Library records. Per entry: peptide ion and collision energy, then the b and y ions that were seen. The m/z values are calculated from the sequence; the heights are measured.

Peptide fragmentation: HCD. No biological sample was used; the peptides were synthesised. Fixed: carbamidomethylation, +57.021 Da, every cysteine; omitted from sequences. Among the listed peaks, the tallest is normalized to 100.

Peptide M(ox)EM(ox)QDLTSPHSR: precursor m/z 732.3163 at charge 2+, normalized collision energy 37
175.119	13	y1
262.151	12	y2
277.085	31	b2
424.121	13	b3
496.263	84	y4
583.295	71	y5
684.342	100	y6
797.426	68	y7
912.453	74	y8
1040.512	37	y9

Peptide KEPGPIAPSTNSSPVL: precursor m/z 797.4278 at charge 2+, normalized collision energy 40
132.102	5	y1
231.170	40	y2
258.145	22	b2
328.223	100	y3
355.198	7	b3
395.727	2	b8 2+
412.219	10	b4
415.255	7	y4
509.272	3	b5
546.788	1	b11 2+
622.356	16	b6
693.393	38	b7
717.378	2	y7
790.446	3	b8
877.478	5	b9
901.463	2	y9
978.525	5	b10
1092.568	3	b11
1179.600	1	b12
1266.632	2	b13

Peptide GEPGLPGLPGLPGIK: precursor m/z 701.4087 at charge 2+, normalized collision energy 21
341.146	2	b4
414.271	3	y4
454.230	40	b5
474.797	4	y10 2+
608.377	100	y13 2+
681.429	7	y7
721.388	4	b8
948.588	51	y10
988.546	2	b11

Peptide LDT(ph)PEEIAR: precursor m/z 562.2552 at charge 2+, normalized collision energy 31
175.119	7	y1
229.118	17	b2
246.156	7	y2
357.693	31	y6 2+
359.240	10	y3
410.132	17	b3
488.283	22	y4
617.325	21	y5
714.378	100	y6
895.392	2	y7
1010.419	8	y8

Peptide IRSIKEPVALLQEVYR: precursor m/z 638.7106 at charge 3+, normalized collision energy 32
175.119	14	y1
270.192	5	b2
299.705	1	b5 2+
338.182	12	y2
347.680	3	y5 2+
357.224	5	b3
364.227	22	b6 2+
404.222	4	y6 2+
412.753	38	b7 2+
437.251	21	y3
460.764	2	y7 2+
462.287	33	b8 2+
470.309	22	b4
497.806	28	b9 2+
554.348	35	b10 2+
566.293	41	y4
594.343	12	y10 2+
598.404	32	b5
610.890	10	b11 2+
674.919	3	b12 2+
694.352	100	y5
727.446	56	b6
739.440	3	b13 2+
788.975	1	b14 2+
807.436	90	y6
824.499	2	b7
920.520	54	y7
923.567	6	b8
991.557	87	y8
994.604	9	b9
1090.625	12	y9
1107.688	5	b10
1187.678	10	y10
1220.772	2	b11

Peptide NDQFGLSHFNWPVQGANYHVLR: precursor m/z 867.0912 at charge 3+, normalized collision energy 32
175.119	19	y1
230.077	26	b2
262.669	4	y4 2+
288.203	18	y2
344.200	3	y5 2+
358.136	54	b3
387.271	17	y3
401.222	4	y6 2+
436.741	4	y7 2+
465.251	9	y8 2+
505.204	10	b4
524.330	25	y4
529.281	10	y9 2+
562.226	4	b5
578.815	4	y10 2+
580.760	4	b10 2+
627.341	36	y11 2+
673.799	9	b11 2+
675.310	3	b6
687.394	16	y5
720.381	8	y12 2+
722.326	6	b12 2+
762.342	1	b7
801.437	23	y6
850.936	1	y14 2+
864.400	2	b15 2+
872.474	17	y7
899.401	6	b8
919.466	6	y15 2+
929.495	100	y8
962.982	5	y16 2+
1019.524	3	y17 2+
1046.469	10	b9
1048.035	10	y18 2+
1057.554	92	y9
1121.569	10	y19 2+
1156.622	27	y10
1160.512	28	b10
1185.598	2	y20 2+
1253.675	70	y11
1346.591	23	b11
1439.754	7	y12
1542.712	3	b13
1553.797	7	y13
1700.866	3	y14

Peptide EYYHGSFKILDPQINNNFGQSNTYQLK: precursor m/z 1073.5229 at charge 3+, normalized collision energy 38
147.113	88	y1
260.197	99	y2
293.113	100	b2
369.148	9	b6 2+
388.255	49	y3
456.177	12	b3
551.319	89	y4
563.272	14	b9 2+
593.235	87	b4
619.814	9	b10 2+
650.257	63	b5
652.366	93	y5
677.327	12	b11 2+
707.341	12	y12 2+
737.289	89	b6
766.409	29	y6
789.883	11	b13 2+
853.441	62	y7
884.357	72	b7
981.500	11	y8
1012.452	64	b8
1038.521	61	y9
1125.536	21	b9
1185.590	37	y10
1238.620	30	b10
1299.633	13	y11
1353.647	55	b11
1527.719	9	y13

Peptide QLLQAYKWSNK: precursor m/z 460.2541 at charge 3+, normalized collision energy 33
147.113	50	y1
242.150	44	b2
261.156	26	y2
331.685	17	y5 2+
348.188	45	y3
355.234	10	b3
413.216	12	y6 2+
448.735	31	y7 2+
512.764	18	y8 2+
534.267	100	y4
569.306	26	y9 2+
662.362	47	y5
825.425	33	y6
896.462	56	y7
1024.521	10	y8